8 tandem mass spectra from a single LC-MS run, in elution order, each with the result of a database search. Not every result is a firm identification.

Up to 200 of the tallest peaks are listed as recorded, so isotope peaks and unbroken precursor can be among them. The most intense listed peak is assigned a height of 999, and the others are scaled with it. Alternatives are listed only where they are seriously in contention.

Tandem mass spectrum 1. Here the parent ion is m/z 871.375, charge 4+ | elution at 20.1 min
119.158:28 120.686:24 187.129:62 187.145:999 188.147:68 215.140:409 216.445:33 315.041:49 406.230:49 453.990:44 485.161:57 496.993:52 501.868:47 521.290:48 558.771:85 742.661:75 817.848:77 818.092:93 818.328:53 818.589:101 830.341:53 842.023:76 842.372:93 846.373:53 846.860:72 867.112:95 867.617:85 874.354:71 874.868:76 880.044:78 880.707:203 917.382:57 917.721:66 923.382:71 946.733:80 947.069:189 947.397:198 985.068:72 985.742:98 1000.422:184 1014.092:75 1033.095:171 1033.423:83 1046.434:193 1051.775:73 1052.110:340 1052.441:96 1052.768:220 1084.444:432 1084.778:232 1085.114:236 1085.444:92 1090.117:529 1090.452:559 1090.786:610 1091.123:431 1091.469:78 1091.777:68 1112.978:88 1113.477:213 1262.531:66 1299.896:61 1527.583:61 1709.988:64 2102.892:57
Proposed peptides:
* TLNGGSDAQDGNQPQHNGESN(+0.98)EDSKDNHEASTK (prob. 50%)
* TLNGGSDAQDGNQPQHN(+0.98)GESNEDSKDNHEASTK (prob. 35%)
* TLNGGSDAQDGNQPQHNGESNEDSKDN(+0.98)HEASTK (prob. 5%)
Protein match: PC4 and SFRS1-interacting protein (PSIP1, O75475)
Explained peaks, taking the likeliest candidate:
| m/z | ion |
|---|---|
| 406.230 | y4 |
| 558.771 | y10 2+ |
| 874.868 | y16 2+ |
| 1000.422 | y18 2+ +HN |
| 1112.978 | y20 2+ +PQ |
| 1262.531 | y23 2+ +GNQ |
| 842.023 | y23 3+ |
| 946.733 | y26 3+ +AQD |
| 985.068 | y27 3+ +D |
| 1014.092 | y28 3+ +S |
| 1033.095 | y29 3+ +G |
| 1052.110 | y30 3+ +G |
| 1090.117 | y31 3+ +N |
| 215.140 | b2 +TL |
| 923.382 | y17-NH3 2+ |
| 187.145 | a2 |
| 867.112 | precursor-NH3 4+ |
| 188.147 | a2 isotope |
| 947.069 | y26 3+ isotope |
| 947.397 | y26 3+ 2nd isotope |
| 1033.423 | y29 3+ isotope |
| 1052.441 | y30 3+ isotope |
| 1052.768 | y30 3+ 2nd isotope |
| 1090.452 | y31 3+ isotope |
| 1090.786 | y31 3+ 2nd isotope |
| 1091.123 | y31 3+ 3rd isotope |
| 1113.477 | y20 2+ isotope |

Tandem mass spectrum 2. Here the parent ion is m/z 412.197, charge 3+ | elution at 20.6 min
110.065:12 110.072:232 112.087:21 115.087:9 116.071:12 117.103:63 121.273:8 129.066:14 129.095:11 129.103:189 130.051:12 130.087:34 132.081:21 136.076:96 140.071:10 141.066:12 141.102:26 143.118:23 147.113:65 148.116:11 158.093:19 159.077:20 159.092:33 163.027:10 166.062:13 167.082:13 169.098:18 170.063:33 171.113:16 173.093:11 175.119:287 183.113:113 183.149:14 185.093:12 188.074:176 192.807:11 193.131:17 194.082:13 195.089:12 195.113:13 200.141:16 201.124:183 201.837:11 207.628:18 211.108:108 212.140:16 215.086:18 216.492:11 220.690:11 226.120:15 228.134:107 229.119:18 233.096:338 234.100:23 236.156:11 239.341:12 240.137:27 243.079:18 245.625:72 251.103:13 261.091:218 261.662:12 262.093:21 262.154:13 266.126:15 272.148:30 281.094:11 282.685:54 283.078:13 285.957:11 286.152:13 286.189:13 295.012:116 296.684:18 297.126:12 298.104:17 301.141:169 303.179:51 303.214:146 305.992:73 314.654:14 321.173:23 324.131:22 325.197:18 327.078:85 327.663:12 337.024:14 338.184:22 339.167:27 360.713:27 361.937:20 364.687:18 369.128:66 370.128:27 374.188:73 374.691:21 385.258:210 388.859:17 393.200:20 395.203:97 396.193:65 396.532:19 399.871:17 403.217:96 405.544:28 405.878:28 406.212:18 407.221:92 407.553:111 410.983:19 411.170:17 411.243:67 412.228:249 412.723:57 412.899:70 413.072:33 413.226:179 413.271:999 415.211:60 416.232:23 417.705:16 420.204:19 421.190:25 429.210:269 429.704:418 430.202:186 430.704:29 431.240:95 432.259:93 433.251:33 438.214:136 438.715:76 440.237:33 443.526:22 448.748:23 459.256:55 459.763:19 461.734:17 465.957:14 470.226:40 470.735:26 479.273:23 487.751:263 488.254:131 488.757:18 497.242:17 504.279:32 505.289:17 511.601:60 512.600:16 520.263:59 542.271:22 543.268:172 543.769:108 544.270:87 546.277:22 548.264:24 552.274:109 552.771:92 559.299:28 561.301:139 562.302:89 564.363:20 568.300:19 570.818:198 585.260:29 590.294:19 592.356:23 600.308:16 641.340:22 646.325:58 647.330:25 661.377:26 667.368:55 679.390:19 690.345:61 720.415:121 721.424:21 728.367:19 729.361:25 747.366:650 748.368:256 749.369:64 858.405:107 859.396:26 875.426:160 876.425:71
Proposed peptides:
* MEVQGEEEKR (prob. 99%)
Molecular formula: C49H83N15O20S; Protein match: Peroxisomal membrane protein PEX14 (PEX14, O75381)
Explained peaks:
| m/z | ion |
|---|---|
| 175.119 | y1 +R |
| 303.214 | y2 +K |
| 432.259 | y3 +E |
| 561.301 | y4 +E |
| 690.345 | y5 +E |
| 747.366 | y6 +G |
| 374.188 | y6 2+ |
| 875.426 | y7 +Q |
| 438.214 | y7 2+ |
| 487.751 | y8 2+ +V |
| 552.274 | y9 2+ +E |
| 261.091 | b2 +ME |
| 158.093 | y1-NH3 |
| 286.189 | y2-NH3 |
| 207.628 | y3-H2O 2+ |
| 272.148 | y4-H2O 2+ |
| 729.361 | y6-H2O |
| 858.405 | y7-NH3 |
| 429.210 | y7-H2O 2+ |
| 429.704 | y7-NH3 2+ |
| 543.268 | y9-H2O 2+ |
| 243.079 | b2-H2O |
| 233.096 | a2 |
| 200.141 | internal VQ-CO |
| 201.124 | internal EV-CO |
| 211.108 | internal EV-H2O |
| 228.134 | internal VQ |
| 229.119 | internal EV |
| 112.087 | immonium R-NH3 |
| 234.100 | a2 isotope |
| 262.093 | b2 isotope |
| 374.691 | y6 2+ isotope |
| 430.202 | y7-NH3 2+ isotope |
| 430.704 | y7-NH3 2+ 2nd isotope |
| 438.715 | y7 2+ isotope |
| 488.254 | y8 2+ isotope |
| 488.757 | y8 2+ 2nd isotope |
| 543.769 | y9-H2O 2+ isotope |
| 544.270 | y9-H2O 2+ 2nd isotope |
| 552.771 | y9 2+ isotope |
| 562.302 | y4 isotope |
| 748.368 | y6 isotope |
| 749.369 | y6 2nd isotope |
| 876.425 | y7 isotope |

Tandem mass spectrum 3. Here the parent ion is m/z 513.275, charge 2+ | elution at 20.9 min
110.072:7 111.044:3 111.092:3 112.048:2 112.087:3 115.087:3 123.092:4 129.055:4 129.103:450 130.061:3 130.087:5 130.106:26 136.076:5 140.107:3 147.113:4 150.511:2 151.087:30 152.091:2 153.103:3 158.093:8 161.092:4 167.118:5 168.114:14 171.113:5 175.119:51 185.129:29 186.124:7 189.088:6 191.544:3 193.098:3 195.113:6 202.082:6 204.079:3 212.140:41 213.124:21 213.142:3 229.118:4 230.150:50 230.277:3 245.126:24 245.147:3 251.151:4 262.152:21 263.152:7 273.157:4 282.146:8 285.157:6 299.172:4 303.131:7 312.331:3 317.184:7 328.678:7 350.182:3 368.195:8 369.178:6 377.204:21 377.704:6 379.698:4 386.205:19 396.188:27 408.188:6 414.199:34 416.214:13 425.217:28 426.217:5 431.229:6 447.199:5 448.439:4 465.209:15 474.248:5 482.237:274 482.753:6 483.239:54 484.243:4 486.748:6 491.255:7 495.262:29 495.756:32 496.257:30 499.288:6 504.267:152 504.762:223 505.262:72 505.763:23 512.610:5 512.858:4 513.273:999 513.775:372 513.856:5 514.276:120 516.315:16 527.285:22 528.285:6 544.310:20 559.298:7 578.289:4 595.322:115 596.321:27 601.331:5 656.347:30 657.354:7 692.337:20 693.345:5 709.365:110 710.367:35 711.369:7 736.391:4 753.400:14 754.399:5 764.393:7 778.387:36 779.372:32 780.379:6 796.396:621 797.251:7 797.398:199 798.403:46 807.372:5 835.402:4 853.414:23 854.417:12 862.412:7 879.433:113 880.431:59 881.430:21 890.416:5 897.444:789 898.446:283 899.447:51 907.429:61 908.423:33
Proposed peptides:
* KTSNLGYSR (prob. 99%)
Molecular formula: C43H72N14O15; Protein match: Zinc finger protein Pegasus (IKZF5, Q9H5V7)
Explained peaks:
| m/z | ion |
|---|---|
| 175.119 | y1 +R |
| 262.152 | y2 +S |
| 425.217 | y3 +Y |
| 482.237 | y4 +G |
| 595.322 | y5 +L |
| 709.365 | y6 +N |
| 796.396 | y7 +S |
| 897.444 | y8 +T |
| 230.150 | b2 +KT |
| 317.184 | b3 +S |
| 431.229 | b4 +N |
| 544.310 | b5 +L |
| 601.331 | b6 +G |
| 764.393 | b7 +Y |
| 158.093 | y1-NH3 |
| 245.126 | y2-NH3 |
| 408.188 | y3-NH3 |
| 465.209 | y4-NH3 |
| 578.289 | y5-NH3 |
| 692.337 | y6-NH3 |
| 778.387 | y7-H2O |
| 779.372 | y7-NH3 |
| 879.433 | y8-H2O |
| 212.140 | b2-H2O |
| 213.124 | b2-NH3 |
| 299.172 | b3-H2O |
| 414.199 | b4-NH3 |
| 527.285 | b5-NH3 |
| 516.315 | a5 |
| 504.267 | precursor-H2O 2+ |
| 504.762 | precursor-NH3 2+ |
| 513.273 | precursor 2+ |
| 161.092 | internal TS-CO |
| 171.113 | internal LG |
| 189.088 | internal TS |
| 202.082 | internal SN |
| 285.157 | internal NLG |
| 303.131 | internal TSN |
| 416.214 | internal TSNL |
| 112.087 | immonium R-NH3 |
| 136.076 | immonium Y |
| 213.142 | b2-H2O isotope |
| 263.152 | y2 isotope |
| 426.217 | y3 isotope |
| 483.239 | y4 isotope |
| 484.243 | y4 2nd isotope |
| 505.262 | precursor-NH3 2+ isotope |
| 505.763 | precursor-NH3 2+ 2nd isotope |
| 513.775 | precursor 2+ isotope |
| 514.276 | precursor 2+ 2nd isotope |
| 528.285 | b5-NH3 isotope |
| 596.321 | y5 isotope |
| 693.345 | y6-NH3 isotope |
| 710.367 | y6 isotope |
| 711.369 | y6 2nd isotope |
| 780.379 | y7-NH3 isotope |
| 797.398 | y7 isotope |
| 798.403 | y7 2nd isotope |
| 880.431 | y8-H2O isotope |
| 881.430 | y8-H2O 2nd isotope |
| 898.446 | y8 isotope |
| 899.447 | y8 2nd isotope |

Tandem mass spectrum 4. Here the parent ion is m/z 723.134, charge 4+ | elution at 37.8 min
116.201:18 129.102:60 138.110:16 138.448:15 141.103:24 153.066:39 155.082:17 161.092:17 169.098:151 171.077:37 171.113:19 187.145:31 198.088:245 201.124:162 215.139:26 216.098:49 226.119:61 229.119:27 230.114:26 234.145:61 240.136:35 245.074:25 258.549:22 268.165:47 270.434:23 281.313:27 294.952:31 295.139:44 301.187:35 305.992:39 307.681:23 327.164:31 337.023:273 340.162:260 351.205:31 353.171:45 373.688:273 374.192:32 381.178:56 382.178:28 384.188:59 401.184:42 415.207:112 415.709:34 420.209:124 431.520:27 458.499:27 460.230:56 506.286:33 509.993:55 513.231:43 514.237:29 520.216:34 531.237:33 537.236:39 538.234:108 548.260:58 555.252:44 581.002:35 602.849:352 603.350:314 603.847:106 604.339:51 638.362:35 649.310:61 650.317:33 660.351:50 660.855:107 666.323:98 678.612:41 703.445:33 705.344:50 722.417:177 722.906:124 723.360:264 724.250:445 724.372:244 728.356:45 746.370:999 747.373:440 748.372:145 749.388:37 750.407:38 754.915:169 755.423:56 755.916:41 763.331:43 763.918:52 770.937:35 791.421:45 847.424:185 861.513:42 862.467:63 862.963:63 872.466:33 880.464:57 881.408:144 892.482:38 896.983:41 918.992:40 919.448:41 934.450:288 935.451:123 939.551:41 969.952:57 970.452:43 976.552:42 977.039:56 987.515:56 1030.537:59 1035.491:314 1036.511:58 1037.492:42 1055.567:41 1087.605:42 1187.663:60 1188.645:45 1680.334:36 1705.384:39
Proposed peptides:
* GSAPAGNPGATGPPLKPAVTLTSTPTQGESK (prob. 90%)
Molecular formula: C124H205N35O44; Protein match: Chromodomain-helicase-DNA-binding protein 8 (CHD8, Q9HCK8)
Explained peaks:
| m/z | ion |
|---|---|
| 234.145 | y2 +SK |
| 420.209 | y4 +GE |
| 548.260 | y5 +Q |
| 649.310 | y6 +T |
| 746.370 | y7 +P |
| 373.688 | y7 2+ |
| 847.424 | y8 +T |
| 934.450 | y9 +S |
| 976.552 | y19 2+ |
| 1055.567 | y21 2+ +TG |
| 216.098 | b3 +GSA |
| 384.188 | b5 +PA |
| 555.252 | b7 +GN |
| 881.408 | b11 |
| 1035.491 | b13 +GP |
| 129.102 | y1-H2O |
| 531.237 | y5-NH3 |
| 728.356 | y7-H2O |
| 415.207 | y8-H2O 2+ |
| 198.088 | b3-H2O |
| 295.139 | b4-H2O |
| 537.236 | b7-H2O |
| 538.234 | b7-NH3 |
| 763.331 | b10-NH3 |
| 862.467 | b20-H2O 2+ |
| 918.992 | b21-H2O 2+ |
| 141.103 | internal AP-CO |
| 155.082 | internal PG |
| 169.098 | internal AP |
| 171.113 | internal AV |
| 187.145 | internal TL-CO |
| 201.124 | internal VT |
| 215.139 | internal TL |
| 226.119 | internal PAG |
| 230.114 | internal TQ |
| 240.136 | internal APA |
| 268.165 | internal PAV |
| 340.162 | internal PAGN |
| 513.231 | internal PTQGE |
| 374.192 | y7 2+ isotope |
| 415.709 | y8-H2O 2+ isotope |
| 514.237 | internal PTQGE isotope |
| 650.317 | y6 isotope |
| 747.373 | y7 isotope |
| 748.372 | y7 2nd isotope |
| 862.963 | b20-H2O 2+ isotope |
| 935.451 | y9 isotope |

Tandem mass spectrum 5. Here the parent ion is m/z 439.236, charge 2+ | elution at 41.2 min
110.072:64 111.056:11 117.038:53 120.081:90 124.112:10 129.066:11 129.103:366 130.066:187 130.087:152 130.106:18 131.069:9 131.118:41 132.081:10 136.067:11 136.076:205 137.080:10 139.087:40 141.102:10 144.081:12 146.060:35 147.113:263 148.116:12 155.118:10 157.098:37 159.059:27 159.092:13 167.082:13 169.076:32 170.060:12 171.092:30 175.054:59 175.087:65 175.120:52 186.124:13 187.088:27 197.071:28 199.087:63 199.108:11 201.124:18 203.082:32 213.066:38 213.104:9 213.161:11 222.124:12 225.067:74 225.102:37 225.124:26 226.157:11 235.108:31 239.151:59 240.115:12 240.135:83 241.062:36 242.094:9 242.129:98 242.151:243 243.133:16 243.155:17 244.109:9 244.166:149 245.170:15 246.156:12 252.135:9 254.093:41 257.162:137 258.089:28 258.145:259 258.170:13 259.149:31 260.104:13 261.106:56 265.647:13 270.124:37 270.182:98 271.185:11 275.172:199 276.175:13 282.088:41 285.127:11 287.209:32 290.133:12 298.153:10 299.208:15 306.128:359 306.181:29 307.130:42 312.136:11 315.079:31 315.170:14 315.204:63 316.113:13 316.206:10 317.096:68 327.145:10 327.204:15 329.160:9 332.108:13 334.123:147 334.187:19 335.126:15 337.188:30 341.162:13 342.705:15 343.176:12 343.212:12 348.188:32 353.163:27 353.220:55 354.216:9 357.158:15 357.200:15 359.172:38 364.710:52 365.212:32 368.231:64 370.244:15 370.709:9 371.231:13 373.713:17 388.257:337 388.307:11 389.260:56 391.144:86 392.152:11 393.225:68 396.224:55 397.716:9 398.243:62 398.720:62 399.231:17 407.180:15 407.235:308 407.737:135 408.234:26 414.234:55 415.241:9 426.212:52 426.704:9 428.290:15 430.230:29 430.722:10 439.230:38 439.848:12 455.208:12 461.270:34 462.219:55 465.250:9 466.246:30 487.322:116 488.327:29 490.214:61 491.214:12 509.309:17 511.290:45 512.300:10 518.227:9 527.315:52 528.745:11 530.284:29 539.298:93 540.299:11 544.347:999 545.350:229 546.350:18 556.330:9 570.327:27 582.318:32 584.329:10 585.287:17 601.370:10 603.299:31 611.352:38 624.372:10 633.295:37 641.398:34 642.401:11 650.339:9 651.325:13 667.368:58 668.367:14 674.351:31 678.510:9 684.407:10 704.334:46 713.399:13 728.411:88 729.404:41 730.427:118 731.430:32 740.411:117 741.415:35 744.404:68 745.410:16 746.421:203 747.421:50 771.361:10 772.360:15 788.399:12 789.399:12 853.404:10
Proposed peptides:
* M(+15.99)WGVLQK (prob. 95%)
Molecular formula: C40H64N10O10S; Protein match: Zinc finger protein Pegasus (IKZF5, Q9H5V7)
Explained peaks:
| m/z | ion |
|---|---|
| 147.113 | y1 +K |
| 275.172 | y2 +Q |
| 388.257 | y3 +L |
| 487.322 | y4 +V |
| 244.166 | y4 2+ |
| 544.347 | y5 +G |
| 730.427 | y6 +W |
| 334.123 | b2 +M(+15.99)W |
| 391.144 | b3 +G |
| 490.214 | b4 +V |
| 603.299 | b5 +L |
| 129.103 | y1-H2O |
| 130.087 | y1-NH3 |
| 257.162 | y2-H2O |
| 258.145 | y2-NH3 |
| 370.244 | y3-H2O |
| 371.231 | y3-NH3 |
| 527.315 | y5-NH3 |
| 713.399 | y6-NH3 |
| 357.200 | y6-NH3 2+ |
| 270.124 | b2-CH4SO |
| 316.113 | b2-H2O |
| 327.145 | b3-CH4SO |
| 426.212 | b4-CH4SO |
| 539.298 | b5-CH4SO |
| 585.287 | b5-H2O |
| 306.128 | a2 |
| 462.219 | a4 |
| 407.235 | precursor-CH4SO 2+ |
| 430.230 | precursor-H2O 2+ |
| 430.722 | precursor-NH3 2+ |
| 270.182 | internal GVL |
| 343.176 | internal WGV |
| 398.243 | internal GVLQ |
| 159.092 | immonium W |
| 130.106 | y1-H2O isotope |
| 148.116 | y1 isotope |
| 259.149 | y2-NH3 isotope |
| 271.185 | internal GVL isotope |
| 276.175 | y2 isotope |
| 307.130 | a2 isotope |
| 335.126 | b2 isotope |
| 389.260 | y3 isotope |
| 392.152 | b3 isotope |
| 407.737 | precursor-CH4SO 2+ isotope |
| 488.327 | y4 isotope |
| 491.214 | b4 isotope |
| 540.299 | b5-CH4SO isotope |
| 545.350 | y5 isotope |
| 546.350 | y5 2nd isotope |
| 731.430 | y6 isotope |

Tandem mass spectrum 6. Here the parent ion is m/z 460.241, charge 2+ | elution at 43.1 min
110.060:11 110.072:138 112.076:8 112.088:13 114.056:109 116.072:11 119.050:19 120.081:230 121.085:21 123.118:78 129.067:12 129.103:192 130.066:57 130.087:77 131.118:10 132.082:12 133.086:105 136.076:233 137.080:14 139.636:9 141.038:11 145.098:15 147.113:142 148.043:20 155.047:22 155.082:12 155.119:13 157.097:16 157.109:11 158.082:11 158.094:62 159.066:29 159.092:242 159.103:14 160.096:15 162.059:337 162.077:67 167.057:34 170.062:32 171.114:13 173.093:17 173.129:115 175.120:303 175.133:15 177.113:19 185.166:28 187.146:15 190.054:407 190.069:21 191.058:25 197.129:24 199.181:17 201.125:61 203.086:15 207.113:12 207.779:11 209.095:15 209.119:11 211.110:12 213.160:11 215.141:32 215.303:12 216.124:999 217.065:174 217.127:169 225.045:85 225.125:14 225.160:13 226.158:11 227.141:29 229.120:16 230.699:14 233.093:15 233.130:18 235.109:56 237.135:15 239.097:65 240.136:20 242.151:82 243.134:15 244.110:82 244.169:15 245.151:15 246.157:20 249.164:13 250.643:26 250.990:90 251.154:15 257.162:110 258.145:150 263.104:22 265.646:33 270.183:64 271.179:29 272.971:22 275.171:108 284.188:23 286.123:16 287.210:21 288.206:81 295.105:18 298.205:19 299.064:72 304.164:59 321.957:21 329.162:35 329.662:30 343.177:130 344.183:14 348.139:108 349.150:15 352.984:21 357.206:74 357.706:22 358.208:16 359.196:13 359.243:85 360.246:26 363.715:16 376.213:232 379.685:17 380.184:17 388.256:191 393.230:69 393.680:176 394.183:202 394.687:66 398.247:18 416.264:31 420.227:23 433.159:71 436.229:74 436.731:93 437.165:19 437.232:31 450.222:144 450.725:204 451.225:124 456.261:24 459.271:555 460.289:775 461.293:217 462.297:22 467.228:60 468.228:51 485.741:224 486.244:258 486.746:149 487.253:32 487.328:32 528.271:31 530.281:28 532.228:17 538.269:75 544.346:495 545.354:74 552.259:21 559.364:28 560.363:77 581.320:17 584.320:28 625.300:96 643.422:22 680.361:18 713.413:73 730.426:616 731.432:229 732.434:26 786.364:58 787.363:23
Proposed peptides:
* (+42.01)-M(+15.99)WGVLQK (prob. 99%)
Molecular formula: C42H66N10O11S; Protein match: Zinc finger protein Pegasus (IKZF5, Q9H5V7)
Explained peaks:
| m/z | ion |
|---|---|
| 147.113 | y1 +K |
| 275.171 | y2 +Q |
| 388.256 | y3 +L |
| 487.328 | y4 +V |
| 244.169 | y4 2+ |
| 544.346 | y5 +G |
| 730.426 | y6 +W |
| 190.054 | b1 +(+42.01)-M(+15.99) |
| 433.159 | b3 +WG |
| 532.228 | b4 +V |
| 129.103 | y1-H2O |
| 130.087 | y1-NH3 |
| 257.162 | y2-H2O |
| 258.145 | y2-NH3 |
| 357.206 | y6-NH3 2+ |
| 468.228 | b4-CH4SO |
| 162.059 | a1 |
| 348.139 | a2 |
| 270.183 | internal GVL |
| 343.177 | internal WGV |
| 456.261 | internal WGVL |
| 159.092 | immonium W |
| 160.096 | immonium W isotope |
| 191.058 | b1 isotope |
| 344.183 | internal WGV isotope |
| 357.706 | y6-NH3 2+ isotope |
| 358.208 | y6-NH3 2+ 2nd isotope |
| 545.354 | y5 isotope |
| 731.432 | y6 isotope |
| 732.434 | y6 2nd isotope |

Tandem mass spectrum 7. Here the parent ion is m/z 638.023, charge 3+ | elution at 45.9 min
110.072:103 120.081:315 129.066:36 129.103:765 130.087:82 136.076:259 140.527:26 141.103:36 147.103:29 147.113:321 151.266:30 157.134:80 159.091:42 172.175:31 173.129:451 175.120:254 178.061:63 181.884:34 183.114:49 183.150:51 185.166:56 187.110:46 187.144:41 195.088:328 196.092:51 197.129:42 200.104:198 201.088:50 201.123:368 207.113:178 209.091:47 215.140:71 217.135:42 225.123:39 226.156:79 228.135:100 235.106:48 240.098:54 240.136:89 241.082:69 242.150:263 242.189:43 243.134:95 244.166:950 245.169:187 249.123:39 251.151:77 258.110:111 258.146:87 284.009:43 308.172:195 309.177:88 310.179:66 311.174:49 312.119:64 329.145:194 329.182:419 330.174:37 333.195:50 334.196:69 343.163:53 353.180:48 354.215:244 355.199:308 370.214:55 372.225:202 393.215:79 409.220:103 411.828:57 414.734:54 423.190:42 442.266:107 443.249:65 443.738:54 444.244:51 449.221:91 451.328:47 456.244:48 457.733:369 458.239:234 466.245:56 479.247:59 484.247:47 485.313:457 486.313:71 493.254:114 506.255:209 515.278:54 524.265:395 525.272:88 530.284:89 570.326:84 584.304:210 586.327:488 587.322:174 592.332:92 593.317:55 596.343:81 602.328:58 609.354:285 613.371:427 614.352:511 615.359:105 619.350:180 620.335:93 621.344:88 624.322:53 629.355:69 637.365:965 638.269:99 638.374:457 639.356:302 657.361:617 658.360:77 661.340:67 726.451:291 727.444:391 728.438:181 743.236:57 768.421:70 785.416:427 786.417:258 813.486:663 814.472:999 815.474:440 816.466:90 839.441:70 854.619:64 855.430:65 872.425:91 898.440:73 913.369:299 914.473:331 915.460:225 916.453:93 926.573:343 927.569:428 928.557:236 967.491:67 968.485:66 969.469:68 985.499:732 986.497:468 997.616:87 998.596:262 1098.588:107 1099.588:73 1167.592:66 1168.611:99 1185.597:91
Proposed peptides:
* KESLGAAQEALSIQLQPK with an M+1 precursor (prob. 50%)
* KESLGAAQEALSIQ(+0.98)LQPK (prob. 40%)
Protein match: Zinc finger protein 232 (ZNF232, Q9UNY5)
Explained peaks, taking the likeliest candidate:
| m/z | ion |
|---|---|
| 147.113 | y1 +K |
| 244.166 | y2 +P |
| 372.225 | y3 +Q |
| 485.313 | y4 +L |
| 613.371 | y5 +Q |
| 726.451 | y6 +I |
| 813.486 | y7 +S |
| 926.573 | y8 +L |
| 997.616 | y9 +A |
| 258.146 | b2 +KE |
| 515.278 | b5 +SLG |
| 586.327 | b6 +A |
| 657.361 | b7 +A |
| 329.182 | b7 2+ |
| 785.416 | b8 +Q |
| 393.215 | b8 2+ |
| 914.473 | b9 +E |
| 457.733 | b9 2+ |
| 985.499 | b10 +A |
| 493.254 | b10 2+ |
| 1098.588 | b11 +L |
| 1185.597 | b12 +S |
| 593.317 | b12 2+ |
| 129.103 | y1-H2O |
| 130.087 | y1-NH3 |
| 226.156 | y2-H2O |
| 354.215 | y3-H2O |
| 355.199 | y3-NH3 |
| 596.343 | y5-NH3 |
| 619.350 | y11-NH3 2+ |
| 240.136 | b2-H2O |
| 449.221 | b9-NH3 2+ |
| 967.491 | b10-H2O |
| 484.247 | b10-H2O 2+ |
| 1167.592 | b12-H2O |
| 1168.611 | b12-NH3 |
| 584.304 | b12-H2O 2+ |
| 129.066 | internal GA |
| 173.129 | internal SL-CO |
| 183.114 | internal SL-H2O |
| 200.104 | internal AQ |
| 201.088 | internal EA |
| 201.123 | internal SL |
| 240.098 | internal QE-H2O |
| 242.150 | internal IQ |
| 258.110 | internal QE |
| 329.145 | internal AQE |
| 442.266 | internal LSIQ |
| 245.169 | y2 isotope |
| 486.313 | y4 isotope |
| 658.360 | b7 isotope |
| 786.417 | b8 isotope |
| 927.569 | y8 isotope |
| 986.497 | b10 isotope |
| 1099.588 | b11 isotope |

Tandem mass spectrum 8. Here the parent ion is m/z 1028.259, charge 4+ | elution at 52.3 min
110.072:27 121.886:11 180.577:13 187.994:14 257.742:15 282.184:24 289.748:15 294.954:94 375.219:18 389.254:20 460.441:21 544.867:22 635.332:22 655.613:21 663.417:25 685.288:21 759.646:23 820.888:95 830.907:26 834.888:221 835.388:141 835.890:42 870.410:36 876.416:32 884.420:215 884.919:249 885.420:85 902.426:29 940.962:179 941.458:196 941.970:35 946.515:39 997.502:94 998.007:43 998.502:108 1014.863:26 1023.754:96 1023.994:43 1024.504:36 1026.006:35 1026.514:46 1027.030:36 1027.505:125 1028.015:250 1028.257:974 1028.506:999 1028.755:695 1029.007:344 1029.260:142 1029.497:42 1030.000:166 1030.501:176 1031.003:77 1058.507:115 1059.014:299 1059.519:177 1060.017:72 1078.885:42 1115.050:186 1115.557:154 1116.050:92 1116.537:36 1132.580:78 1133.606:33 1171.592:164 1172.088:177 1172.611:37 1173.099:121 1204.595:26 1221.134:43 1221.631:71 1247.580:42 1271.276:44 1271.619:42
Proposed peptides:
* VTVAESSSDGRGDNVGHVIIGPSASGMGTTHWNQMLATLR with an M+1 precursor (prob. 90%)
Molecular formula: C172H278N54O59S2; Protein match: Synaptotagmin-12 (SYT12, Q8IV01)
Explained peaks:
| m/z | ion |
|---|---|
| 389.254 | y3 +TLR |
| 946.515 | y8 |
| 1132.580 | y9 +W |
| 635.332 | y10 2+ +H |
| 902.426 | y16 2+ |
| 1058.507 | y20 2+ |
| 1115.050 | y21 2+ +I |
| 1171.592 | y22 2+ +I |
| 1221.134 | y23 2+ +V |
| 834.888 | b17 2+ |
| 884.420 | b18 2+ +V |
| 940.962 | b19 2+ +I |
| 997.502 | b20 2+ +I |
| 1026.006 | b21 2+ +G |
| 282.184 | b3-H2O |
| 1023.754 | precursor-NH3 4+ |
| 110.072 | immonium H |
| 835.388 | b17 2+ isotope |
| 835.890 | b17 2+ 2nd isotope |
| 884.919 | b18 2+ isotope |
| 885.420 | b18 2+ 2nd isotope |
| 941.458 | b19 2+ isotope |
| 998.007 | b20 2+ isotope |
| 1026.514 | b21 2+ isotope |
| 1059.014 | y20 2+ isotope |
| 1059.519 | y20 2+ 2nd isotope |
| 1060.017 | y20 2+ 3rd isotope |
| 1115.557 | y21 2+ isotope |
| 1116.050 | y21 2+ 2nd isotope |
| 1172.088 | y22 2+ isotope |
| 1221.631 | y23 2+ isotope |

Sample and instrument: Species of origin: Homo sapiens. Proteins were proteolysed with trypsin. Fragment ions were generated by HCD.